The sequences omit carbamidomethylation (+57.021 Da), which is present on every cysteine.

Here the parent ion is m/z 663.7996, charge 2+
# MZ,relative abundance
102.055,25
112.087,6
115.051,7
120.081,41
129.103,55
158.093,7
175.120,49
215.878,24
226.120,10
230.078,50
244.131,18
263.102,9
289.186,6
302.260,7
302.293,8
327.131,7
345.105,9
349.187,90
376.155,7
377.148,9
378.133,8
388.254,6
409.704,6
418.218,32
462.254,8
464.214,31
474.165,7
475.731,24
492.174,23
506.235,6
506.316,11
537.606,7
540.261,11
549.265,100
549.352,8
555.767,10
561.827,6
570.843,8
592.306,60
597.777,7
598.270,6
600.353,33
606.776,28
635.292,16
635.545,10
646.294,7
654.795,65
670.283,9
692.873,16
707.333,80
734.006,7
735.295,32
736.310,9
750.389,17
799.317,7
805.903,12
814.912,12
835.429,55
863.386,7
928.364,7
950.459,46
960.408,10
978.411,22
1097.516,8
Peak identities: 175.120 is y1; 349.187 is y3; 464.214 is y4; 592.306 is y5; 707.333 is y6; 835.429 is y7; 418.218 is y7++; 950.459 is y8; 475.731 is y8++; 1097.516 is y9; 549.265 is y9++; 606.776 is y10++; 635.292 is y11++; 115.051 is b2; 230.078 is b3; 377.148 is b4; 492.174 is b5; 735.295 is b7; 863.386 is b8; 978.411 is b9; 158.093 is y1-NH3; 409.704 is y7-NH3++; 540.261 is y9-H2O++; 597.777 is y10-H2O++; 598.270 is y10-NH3++; 474.165 is b5-H2O; 960.408 is b9-H2O; 654.795 is parent-H2O++; 244.131 is int. DK; 263.102 is int. DF; 378.133 is int. DFD; 112.087 is immonium R-NH3; 120.081 is immonium F
First choice: GGDFDKDKDSSR
ID confidence: very high
Elemental formula: C53H83N17O23; Calculated mass: 1325.5848 Da; Share of listed intensity explained: 72%; Bond coverage: 10 of 11; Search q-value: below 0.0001; Source protein: peptidylprolyl isomerase (Esi_0176_0065, D8LGT5); Location: 179-190; Organism: Ectocarpus siliculosus; Order not shown by the fragments: none

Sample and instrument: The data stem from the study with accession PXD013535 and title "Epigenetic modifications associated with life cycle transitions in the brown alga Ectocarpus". The biological source of the sample is Ectocarpus siliculosus. Experimental condition: strain: Ec32; material: histones from isolated nuclei; extract: acid-extracted histones, SDS-PAGE gel band, protease digest. For digestion, trypsin was used. The instrument was Q Exactive HF-X, and the fragmentation method was HCD.